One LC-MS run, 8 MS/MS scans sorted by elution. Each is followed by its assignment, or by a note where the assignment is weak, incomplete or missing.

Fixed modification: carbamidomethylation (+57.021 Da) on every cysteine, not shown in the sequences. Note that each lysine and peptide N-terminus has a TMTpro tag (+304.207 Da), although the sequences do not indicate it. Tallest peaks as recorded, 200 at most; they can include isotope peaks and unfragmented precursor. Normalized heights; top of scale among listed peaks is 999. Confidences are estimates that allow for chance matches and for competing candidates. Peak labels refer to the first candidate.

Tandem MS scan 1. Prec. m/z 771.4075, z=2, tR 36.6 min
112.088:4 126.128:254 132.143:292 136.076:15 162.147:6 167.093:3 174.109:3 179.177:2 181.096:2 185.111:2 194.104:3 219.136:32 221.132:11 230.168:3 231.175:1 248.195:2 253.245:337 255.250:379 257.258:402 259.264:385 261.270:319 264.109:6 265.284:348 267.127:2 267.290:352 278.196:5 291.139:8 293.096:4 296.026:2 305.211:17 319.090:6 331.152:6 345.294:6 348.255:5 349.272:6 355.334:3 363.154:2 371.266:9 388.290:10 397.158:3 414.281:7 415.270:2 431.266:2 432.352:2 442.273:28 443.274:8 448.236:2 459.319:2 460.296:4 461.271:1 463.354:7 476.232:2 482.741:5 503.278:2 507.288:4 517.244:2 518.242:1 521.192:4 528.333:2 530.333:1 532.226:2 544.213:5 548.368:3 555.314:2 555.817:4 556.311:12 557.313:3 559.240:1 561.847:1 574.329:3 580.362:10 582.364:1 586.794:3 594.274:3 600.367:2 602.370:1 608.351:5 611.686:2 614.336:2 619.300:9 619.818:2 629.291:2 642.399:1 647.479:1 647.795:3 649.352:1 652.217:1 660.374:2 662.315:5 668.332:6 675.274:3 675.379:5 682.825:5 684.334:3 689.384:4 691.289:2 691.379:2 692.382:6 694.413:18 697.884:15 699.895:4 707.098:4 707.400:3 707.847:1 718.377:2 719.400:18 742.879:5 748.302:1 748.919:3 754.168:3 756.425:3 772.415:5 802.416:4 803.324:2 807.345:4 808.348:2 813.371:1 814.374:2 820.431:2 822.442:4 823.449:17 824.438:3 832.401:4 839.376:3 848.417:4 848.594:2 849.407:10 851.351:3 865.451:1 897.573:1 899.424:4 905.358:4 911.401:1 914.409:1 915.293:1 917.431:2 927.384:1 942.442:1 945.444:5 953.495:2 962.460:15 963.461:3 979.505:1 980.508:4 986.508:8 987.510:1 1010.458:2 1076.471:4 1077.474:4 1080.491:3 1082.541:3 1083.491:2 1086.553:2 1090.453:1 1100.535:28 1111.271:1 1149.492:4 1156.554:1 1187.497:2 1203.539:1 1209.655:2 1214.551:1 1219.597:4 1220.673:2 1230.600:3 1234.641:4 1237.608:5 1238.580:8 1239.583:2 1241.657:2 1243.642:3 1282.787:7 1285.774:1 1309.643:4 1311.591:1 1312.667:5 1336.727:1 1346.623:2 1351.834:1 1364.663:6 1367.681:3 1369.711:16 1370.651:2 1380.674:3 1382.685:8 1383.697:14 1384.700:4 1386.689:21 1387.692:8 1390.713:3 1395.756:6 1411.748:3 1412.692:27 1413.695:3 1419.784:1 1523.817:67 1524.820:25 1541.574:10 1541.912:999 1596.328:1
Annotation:
- y2 +KE, 580.362
- y3 +N, 694.413
- y4 +E, 823.449
- y5 +Y, 986.508
- y6 +N, 1100.535
- b1 +H, 442.273
- b2 +N, 556.311
- b4 +YE, 848.417
- b5 +N, 962.460
- b6^2 +K, 697.884
- y6-H2O, 1082.541
- b5-NH3, 945.444
- b6-NH3^2, 689.384
- a1, 414.281
- a3, 691.379
- immonium Y, 136.076
- cleaved tag, 305.211
- reporter, 126.128
- reporter, 132.143
- b1 isotope, 443.274
- b2 isotope, 557.313
- b5 isotope, 963.461
- y5 isotope, 987.510
Suggested sequence: HNYENKE
Estimated probability: 0.90
Chemical formula: C55[13C]14H106N14[15N]4O21
Theoretical neutral mass: 1540.8131 Da
Share of listed intensity explained: 15%
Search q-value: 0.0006
Neutral mass: 1540.800 Da

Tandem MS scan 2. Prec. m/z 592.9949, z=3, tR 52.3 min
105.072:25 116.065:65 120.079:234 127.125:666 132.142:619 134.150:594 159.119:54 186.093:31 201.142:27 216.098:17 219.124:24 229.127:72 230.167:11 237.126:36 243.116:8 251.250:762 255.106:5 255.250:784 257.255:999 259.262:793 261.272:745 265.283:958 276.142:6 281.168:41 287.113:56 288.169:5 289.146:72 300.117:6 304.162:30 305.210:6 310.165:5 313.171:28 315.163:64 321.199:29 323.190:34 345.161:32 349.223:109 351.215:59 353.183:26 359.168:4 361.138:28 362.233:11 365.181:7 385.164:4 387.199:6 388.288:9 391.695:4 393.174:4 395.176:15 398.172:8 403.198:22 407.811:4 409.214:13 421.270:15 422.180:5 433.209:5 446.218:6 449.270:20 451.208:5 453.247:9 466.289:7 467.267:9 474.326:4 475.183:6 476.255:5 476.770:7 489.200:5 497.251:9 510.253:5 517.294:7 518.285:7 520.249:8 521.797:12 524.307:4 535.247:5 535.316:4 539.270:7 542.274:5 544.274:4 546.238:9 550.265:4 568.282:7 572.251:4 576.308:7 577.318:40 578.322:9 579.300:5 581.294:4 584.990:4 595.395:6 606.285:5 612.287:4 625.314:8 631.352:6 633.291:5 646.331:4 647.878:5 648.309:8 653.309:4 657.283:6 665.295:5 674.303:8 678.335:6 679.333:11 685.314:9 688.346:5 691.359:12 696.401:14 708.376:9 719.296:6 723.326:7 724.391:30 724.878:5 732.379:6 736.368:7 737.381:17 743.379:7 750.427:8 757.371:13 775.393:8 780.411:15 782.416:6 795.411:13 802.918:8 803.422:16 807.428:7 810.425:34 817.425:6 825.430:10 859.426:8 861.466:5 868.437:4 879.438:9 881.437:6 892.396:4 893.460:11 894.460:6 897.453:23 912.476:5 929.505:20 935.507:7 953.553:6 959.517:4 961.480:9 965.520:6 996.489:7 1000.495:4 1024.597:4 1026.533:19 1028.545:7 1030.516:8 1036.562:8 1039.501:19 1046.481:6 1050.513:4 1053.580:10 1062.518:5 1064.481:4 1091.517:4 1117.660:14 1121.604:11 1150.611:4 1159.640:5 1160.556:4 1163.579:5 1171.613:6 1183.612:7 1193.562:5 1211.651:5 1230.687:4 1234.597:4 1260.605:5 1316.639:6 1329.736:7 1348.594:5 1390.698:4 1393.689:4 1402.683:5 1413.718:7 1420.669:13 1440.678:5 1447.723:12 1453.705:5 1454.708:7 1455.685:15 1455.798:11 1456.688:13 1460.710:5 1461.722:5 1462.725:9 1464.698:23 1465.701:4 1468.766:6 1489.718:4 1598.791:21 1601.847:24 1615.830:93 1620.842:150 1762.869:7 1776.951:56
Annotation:
- y2 +ER, 304.162
- y3 +E, 433.209
- y5^2 +SK, 476.770
- y6 +T, 1053.580
- y9^2 +SQF, 708.376
- b1 +G, 362.233
- b2 +S, 449.270
- b3 +Q, 577.318
- b4 +F, 724.391
- b5 +T, 825.430
- b6 +S, 912.476
- y5-NH3, 935.507
- y6-NH3, 1036.562
- y6-H2O^2, 518.285
- y7-NH3, 1183.612
- b5-H2O, 807.428
- b8-H2O, 1455.798
- a2, 421.270
- prec, 1776.951
- immonium F, 120.079
- cleaved tag, 305.210
- reporter, 127.125
- reporter, 132.142
- reporter, 134.150
- b3 isotope, 578.322
Suggested sequence: GSQFTSKEER
Estimated probability: 0.90
Chemical formula: C64[13C]14H127N17[15N]4O25
Theoretical neutral mass: 1775.9663 Da
Share of listed intensity explained: 25%
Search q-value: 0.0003
Neutral mass: 1775.963 Da

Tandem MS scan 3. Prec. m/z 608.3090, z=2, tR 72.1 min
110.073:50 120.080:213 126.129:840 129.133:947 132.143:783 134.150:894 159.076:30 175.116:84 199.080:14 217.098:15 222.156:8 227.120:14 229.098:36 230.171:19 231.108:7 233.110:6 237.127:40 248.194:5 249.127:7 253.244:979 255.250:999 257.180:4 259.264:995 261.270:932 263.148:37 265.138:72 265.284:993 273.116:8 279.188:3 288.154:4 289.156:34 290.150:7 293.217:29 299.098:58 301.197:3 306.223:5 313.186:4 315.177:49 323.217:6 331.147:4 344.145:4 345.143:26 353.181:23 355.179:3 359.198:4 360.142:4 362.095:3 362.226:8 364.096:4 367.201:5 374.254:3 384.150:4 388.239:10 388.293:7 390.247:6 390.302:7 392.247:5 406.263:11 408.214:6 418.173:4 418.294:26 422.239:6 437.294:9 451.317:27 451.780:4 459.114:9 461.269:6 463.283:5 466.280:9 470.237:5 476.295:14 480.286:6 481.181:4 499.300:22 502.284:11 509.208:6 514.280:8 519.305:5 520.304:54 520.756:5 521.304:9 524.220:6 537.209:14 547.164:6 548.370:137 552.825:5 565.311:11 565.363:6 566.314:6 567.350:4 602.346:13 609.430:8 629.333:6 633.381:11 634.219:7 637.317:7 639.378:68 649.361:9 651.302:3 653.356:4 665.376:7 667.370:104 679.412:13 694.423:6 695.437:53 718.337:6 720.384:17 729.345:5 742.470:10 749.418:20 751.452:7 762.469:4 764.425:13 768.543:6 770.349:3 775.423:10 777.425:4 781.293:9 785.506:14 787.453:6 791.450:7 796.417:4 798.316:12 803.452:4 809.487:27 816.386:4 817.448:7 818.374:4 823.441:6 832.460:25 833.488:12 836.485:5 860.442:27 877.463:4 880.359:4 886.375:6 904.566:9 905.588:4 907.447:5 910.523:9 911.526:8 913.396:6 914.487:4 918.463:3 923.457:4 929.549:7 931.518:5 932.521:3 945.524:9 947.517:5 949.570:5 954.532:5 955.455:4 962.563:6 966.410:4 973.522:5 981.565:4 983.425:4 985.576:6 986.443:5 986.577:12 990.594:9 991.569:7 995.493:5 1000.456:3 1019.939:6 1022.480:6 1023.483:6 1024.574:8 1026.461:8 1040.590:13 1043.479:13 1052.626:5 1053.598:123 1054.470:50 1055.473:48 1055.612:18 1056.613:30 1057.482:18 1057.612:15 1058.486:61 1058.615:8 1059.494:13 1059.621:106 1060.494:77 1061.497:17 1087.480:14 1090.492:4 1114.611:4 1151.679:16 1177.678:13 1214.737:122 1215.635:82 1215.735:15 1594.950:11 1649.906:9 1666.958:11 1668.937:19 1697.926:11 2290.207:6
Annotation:
- y1 +R, 175.116
- y2 +D, 290.150
- y4 +CS, 537.209
- y6 +FN, 798.316
- b1 +L, 418.294
- b2 +F, 565.363
- b3 +N, 679.412
- y2-NH3, 273.116
- y5-NH3, 634.219
- y6-NH3, 781.293
- b6-H2O, 1023.483
- a1, 390.302
- immonium F, 120.080
- reporter, 126.129
- reporter, 129.133
- reporter, 132.143
- reporter, 134.150
Suggested sequence: LFNCSDR
Estimated probability: 0.75
Neutral mass: 1214.603 Da

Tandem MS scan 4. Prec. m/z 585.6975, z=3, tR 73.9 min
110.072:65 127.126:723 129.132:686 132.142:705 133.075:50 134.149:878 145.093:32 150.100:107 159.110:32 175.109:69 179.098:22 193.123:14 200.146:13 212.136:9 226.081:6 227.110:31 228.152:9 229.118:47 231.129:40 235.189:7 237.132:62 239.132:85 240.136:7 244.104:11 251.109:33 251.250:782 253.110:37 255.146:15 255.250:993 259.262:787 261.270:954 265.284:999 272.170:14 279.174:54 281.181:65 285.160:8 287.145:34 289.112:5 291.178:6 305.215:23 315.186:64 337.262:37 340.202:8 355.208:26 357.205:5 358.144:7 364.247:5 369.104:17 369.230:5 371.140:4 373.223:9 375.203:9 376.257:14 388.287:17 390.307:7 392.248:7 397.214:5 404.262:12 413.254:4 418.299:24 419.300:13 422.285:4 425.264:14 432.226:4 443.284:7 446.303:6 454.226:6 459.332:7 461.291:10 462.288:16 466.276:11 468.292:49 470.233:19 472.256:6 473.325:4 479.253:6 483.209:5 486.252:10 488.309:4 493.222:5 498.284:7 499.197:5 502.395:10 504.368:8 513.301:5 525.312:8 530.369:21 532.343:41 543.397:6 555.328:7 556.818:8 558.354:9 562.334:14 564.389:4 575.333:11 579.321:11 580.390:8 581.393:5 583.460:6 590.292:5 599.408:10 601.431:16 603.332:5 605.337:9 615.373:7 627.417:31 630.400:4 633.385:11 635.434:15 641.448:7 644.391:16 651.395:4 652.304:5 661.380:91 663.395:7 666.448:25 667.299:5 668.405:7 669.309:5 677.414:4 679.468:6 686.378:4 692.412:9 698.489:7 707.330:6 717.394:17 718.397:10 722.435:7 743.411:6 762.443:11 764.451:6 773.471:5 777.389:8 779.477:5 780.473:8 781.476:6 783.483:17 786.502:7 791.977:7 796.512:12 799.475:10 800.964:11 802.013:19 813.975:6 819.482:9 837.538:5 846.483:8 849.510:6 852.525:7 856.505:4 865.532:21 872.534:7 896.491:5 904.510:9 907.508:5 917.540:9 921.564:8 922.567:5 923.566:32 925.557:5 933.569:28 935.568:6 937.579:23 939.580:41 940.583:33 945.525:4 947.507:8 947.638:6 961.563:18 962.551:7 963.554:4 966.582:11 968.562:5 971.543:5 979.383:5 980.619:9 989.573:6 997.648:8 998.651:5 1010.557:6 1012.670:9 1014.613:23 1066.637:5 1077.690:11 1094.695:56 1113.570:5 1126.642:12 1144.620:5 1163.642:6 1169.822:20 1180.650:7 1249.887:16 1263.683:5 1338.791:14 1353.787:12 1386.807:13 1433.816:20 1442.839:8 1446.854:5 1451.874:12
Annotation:
- y2 +PR, 272.170
- y4 +PV, 468.292
- y6 +PK, 997.648
- y7 +P, 1094.695
- b1 +I, 418.299
- b2 +N, 532.343
- b3 +E, 661.380
- b6^2 +PPK, 644.391
- y2-NH3, 255.146
- y6-NH3, 980.619
- y7-NH3, 1077.690
- a1, 390.307
- a3, 633.385
- cleaved tag, 305.215
- reporter, 127.126
- reporter, 129.132
- reporter, 132.142
- reporter, 134.149
- b1 isotope, 419.300
- y6 isotope, 998.651
Suggested sequence: INEPPKPVPR
Estimated probability: 0.90
Chemical formula: C68[13C]14H137N17[15N]4O20
Theoretical neutral mass: 1754.0700 Da
Share of listed intensity explained: 33%
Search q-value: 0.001
Neutral mass: 1754.071 Da

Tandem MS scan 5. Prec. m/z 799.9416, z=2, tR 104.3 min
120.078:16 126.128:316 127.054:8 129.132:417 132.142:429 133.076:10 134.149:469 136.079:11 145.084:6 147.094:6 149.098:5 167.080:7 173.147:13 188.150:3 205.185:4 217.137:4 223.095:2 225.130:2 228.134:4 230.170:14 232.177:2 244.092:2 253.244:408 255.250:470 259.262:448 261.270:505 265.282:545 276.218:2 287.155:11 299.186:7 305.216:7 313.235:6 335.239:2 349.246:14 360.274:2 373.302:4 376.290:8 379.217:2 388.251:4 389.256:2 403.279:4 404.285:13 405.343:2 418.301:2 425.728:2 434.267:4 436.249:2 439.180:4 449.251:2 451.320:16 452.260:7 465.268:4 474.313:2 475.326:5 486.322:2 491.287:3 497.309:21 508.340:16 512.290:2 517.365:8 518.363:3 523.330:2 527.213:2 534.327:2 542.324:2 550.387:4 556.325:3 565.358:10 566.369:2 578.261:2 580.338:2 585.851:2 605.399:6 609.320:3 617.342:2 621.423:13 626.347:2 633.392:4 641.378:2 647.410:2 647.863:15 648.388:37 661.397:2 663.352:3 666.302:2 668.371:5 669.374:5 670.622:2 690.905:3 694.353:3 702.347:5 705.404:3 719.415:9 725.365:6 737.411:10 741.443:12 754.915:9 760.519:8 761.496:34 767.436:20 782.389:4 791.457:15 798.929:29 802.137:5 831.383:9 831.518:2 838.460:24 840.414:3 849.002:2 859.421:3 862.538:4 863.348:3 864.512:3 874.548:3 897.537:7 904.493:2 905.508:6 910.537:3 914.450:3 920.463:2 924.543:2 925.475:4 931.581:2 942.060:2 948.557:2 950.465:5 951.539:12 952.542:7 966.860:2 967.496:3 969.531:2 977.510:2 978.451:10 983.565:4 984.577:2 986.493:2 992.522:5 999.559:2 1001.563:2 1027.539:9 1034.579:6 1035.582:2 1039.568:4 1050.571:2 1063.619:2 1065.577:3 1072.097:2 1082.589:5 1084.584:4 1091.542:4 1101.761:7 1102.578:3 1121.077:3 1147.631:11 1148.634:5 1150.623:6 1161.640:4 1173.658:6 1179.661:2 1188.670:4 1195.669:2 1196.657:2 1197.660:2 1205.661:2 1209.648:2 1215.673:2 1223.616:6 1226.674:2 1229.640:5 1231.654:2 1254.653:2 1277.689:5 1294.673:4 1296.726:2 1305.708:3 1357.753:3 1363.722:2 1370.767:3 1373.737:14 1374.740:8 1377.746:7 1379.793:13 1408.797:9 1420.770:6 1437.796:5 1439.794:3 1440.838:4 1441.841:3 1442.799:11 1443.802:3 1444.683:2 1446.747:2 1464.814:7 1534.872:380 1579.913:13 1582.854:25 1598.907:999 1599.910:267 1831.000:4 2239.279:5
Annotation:
- y1 +K, 451.320
- y2 +G, 508.340
- y3 +L, 621.423
- y5 +EF, 897.537
- y7 +YS, 1147.631
- b3 +M(ox)YS, 702.347
- b4 +E, 831.383
- b5 +F, 978.451
- b6 +L, 1091.542
- b6-CH4SO, 1027.539
- a5, 950.465
- immonium F, 120.078
- cleaved tag, 305.216
- reporter, 126.128
- reporter, 129.132
- reporter, 132.142
- reporter, 134.149
- y7 isotope, 1148.634
Suggested sequence: M(ox)YSEFLGK
Estimated probability: 0.90
Chemical formula: C61[13C]14H117N11[15N]4O20S
Theoretical neutral mass: 1597.8671 Da
Share of listed intensity explained: 26%
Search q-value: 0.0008
Neutral mass: 1597.869 Da

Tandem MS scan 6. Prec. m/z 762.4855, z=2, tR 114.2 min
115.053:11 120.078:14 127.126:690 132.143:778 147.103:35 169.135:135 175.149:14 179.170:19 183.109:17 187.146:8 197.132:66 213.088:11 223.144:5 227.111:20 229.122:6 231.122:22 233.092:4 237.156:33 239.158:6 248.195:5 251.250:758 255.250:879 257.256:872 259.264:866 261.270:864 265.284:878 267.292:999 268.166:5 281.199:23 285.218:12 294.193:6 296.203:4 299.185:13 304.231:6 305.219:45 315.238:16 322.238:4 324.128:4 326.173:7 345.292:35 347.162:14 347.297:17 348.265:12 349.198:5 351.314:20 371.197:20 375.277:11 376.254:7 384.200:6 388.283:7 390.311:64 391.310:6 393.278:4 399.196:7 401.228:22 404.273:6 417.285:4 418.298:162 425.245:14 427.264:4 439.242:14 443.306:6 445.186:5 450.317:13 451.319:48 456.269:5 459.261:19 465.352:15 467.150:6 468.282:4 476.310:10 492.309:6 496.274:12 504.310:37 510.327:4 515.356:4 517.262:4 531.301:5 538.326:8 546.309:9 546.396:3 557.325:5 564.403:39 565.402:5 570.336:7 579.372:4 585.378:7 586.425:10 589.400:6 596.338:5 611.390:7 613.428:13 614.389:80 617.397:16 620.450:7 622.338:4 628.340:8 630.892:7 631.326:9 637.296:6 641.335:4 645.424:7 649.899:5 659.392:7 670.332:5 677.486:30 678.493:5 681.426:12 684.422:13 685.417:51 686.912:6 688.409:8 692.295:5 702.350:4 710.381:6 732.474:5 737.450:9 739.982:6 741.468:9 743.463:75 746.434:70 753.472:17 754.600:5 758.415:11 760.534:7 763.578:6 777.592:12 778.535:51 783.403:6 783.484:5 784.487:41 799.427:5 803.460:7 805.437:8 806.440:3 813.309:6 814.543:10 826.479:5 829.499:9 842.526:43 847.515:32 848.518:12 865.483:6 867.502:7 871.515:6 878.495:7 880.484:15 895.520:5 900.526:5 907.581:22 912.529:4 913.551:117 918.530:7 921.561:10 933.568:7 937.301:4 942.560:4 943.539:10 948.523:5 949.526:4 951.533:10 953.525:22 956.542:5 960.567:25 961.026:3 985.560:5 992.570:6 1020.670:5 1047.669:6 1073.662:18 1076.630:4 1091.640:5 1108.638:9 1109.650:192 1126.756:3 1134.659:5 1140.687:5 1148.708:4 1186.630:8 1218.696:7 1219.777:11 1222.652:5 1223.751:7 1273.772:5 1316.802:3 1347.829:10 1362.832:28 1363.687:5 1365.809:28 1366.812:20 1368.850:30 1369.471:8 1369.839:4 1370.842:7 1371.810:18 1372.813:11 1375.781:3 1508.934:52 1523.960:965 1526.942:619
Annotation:
- y1 +K, 451.319
- y2 +L, 564.403
- y3 +I, 677.486
- y4 +T, 778.535
- y5 +E, 907.581
- y6 +L, 1020.670
- b1 +A, 376.254
- b2 +Q, 504.310
- b3 +L, 617.397
- b4 +E, 746.434
- b6 +TI, 960.567
- y2-H2O, 546.396
- b6-H2O, 942.560
- b6-NH3, 943.539
- a2, 476.310
- a3, 589.400
- prec, 1523.960
- reporter, 127.126
- reporter, 132.143
- y2 isotope, 565.402
- y3 isotope, 678.493
Suggested sequence: AQLETILK
Estimated probability: 0.90
Chemical formula: C57[13C]14H124N12[15N]4O19
Theoretical neutral mass: 1522.9580 Da
Share of listed intensity explained: 23%
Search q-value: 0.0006
Neutral mass: 1522.956 Da

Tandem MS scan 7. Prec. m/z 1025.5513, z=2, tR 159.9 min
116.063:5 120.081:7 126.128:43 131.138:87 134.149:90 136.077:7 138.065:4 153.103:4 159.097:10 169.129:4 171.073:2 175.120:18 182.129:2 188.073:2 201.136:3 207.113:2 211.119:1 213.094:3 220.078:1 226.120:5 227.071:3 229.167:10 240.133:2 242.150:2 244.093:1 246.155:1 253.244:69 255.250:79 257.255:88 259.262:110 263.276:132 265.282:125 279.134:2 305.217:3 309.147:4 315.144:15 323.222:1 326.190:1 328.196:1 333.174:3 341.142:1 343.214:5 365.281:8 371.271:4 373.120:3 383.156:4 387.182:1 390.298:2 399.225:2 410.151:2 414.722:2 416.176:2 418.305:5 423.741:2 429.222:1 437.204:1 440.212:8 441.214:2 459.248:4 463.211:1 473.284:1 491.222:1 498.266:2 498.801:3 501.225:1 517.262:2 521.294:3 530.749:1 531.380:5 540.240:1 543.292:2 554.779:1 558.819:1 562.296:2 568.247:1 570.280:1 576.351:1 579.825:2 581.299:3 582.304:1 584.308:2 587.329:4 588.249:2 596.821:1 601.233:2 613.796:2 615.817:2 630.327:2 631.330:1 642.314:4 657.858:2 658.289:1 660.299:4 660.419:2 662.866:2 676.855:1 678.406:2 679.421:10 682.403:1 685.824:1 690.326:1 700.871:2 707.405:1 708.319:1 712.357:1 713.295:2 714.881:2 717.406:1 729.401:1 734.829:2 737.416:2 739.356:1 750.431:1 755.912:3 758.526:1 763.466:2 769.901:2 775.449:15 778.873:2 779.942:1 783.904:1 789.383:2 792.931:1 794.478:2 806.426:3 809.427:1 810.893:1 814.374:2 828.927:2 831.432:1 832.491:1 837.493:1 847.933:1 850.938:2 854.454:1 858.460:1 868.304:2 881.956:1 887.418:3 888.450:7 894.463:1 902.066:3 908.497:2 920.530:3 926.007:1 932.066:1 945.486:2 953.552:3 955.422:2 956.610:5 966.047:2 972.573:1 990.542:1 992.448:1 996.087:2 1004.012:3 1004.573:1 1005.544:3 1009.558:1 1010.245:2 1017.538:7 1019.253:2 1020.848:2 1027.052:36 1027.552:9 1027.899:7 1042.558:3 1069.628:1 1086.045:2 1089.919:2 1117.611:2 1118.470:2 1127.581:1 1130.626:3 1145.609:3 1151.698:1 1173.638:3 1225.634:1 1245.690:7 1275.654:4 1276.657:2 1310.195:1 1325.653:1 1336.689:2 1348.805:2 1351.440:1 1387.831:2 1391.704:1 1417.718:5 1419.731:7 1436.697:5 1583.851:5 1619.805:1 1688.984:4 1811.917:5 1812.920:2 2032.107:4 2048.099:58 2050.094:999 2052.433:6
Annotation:
- y1 +R, 175.120
- y2 +A, 246.155
- y4 +QV, 473.284
- y7 +FGE, 806.426
- y11, 1275.654
- b1 +I, 418.305
- b2 +L, 531.380
- b3 +E, 660.419
- b4 +D, 775.449
- y3-NH3, 328.196
- y5-H2O, 584.308
- y6-NH3, 642.314
- y7-NH3, 789.383
- y10-NH3, 1127.581
- a1, 390.298
- prec, 2050.094
- immonium F, 120.081
- cleaved tag, 305.217
- reporter, 126.128
- reporter, 131.138
- reporter, 134.149
- y11 isotope, 1276.657
Suggested sequence: ILEDMPQIFGEQVAR
Estimated probability: 0.60
Neutral mass: 2049.088 Da

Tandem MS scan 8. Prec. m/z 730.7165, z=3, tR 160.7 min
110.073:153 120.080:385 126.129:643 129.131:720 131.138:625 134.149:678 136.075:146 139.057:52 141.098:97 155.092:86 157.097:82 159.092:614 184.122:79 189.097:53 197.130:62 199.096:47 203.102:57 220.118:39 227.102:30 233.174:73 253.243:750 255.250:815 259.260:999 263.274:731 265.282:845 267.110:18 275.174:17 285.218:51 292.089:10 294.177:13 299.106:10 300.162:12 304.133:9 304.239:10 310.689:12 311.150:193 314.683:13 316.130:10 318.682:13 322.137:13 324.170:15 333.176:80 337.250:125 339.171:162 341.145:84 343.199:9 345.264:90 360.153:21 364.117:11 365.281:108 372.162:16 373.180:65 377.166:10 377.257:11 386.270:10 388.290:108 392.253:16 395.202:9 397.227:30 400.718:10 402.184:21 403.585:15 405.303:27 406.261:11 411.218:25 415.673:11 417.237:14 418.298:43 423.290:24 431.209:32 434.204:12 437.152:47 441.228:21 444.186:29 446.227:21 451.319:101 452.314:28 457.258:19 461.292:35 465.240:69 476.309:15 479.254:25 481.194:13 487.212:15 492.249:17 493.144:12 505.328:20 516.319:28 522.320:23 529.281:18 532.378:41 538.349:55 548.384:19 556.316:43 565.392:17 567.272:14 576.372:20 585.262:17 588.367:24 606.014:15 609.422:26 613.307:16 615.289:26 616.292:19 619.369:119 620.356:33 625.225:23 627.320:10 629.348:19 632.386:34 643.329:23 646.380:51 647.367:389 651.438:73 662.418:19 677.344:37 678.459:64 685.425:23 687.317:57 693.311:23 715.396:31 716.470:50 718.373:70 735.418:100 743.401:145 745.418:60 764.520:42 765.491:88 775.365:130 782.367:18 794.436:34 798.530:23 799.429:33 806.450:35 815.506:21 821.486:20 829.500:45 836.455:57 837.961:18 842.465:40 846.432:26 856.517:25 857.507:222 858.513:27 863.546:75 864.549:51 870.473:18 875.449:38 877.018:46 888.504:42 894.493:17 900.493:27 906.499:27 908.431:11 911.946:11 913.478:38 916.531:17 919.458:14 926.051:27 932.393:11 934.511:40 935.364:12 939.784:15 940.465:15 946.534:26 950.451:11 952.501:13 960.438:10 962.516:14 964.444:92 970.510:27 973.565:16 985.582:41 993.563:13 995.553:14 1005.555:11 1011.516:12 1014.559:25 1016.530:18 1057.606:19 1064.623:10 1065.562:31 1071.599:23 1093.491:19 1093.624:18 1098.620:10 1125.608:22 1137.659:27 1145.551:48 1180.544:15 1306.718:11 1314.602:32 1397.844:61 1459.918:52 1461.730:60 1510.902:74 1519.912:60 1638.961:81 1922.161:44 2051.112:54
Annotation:
- y1 +K, 451.319
- y2 +S, 538.349
- y3 +L, 651.438
- y4 +L, 764.520
- y7 +DMD, 1125.608
- b1 +S, 392.253
- b2 +L, 505.328
- b3 +D, 620.356
- b4 +W, 806.450
- b5 +Q, 934.511
- b7 +MD, 1180.544
- y6-NH3, 993.563
- a5, 906.499
- immonium W, 159.092
- reporter, 126.129
- reporter, 129.131
- reporter, 131.138
- reporter, 134.149
Suggested sequence: SLDWQMDMDLLSK
Estimated probability: 0.90
Chemical formula: C84[13C]14H158N18[15N]4O29S2
Theoretical neutral mass: 2189.1358 Da
Share of listed intensity explained: 24%
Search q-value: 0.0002
Neutral mass: 2189.128 Da

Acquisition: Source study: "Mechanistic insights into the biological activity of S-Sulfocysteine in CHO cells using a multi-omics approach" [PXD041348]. The sample derives from Cricetulus griseus. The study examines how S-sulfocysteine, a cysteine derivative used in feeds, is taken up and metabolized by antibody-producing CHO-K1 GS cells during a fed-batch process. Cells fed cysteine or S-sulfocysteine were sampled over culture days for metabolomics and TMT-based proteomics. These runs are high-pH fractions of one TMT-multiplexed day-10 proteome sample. The digestion used trypsin. Instrument: timsTOF Pro.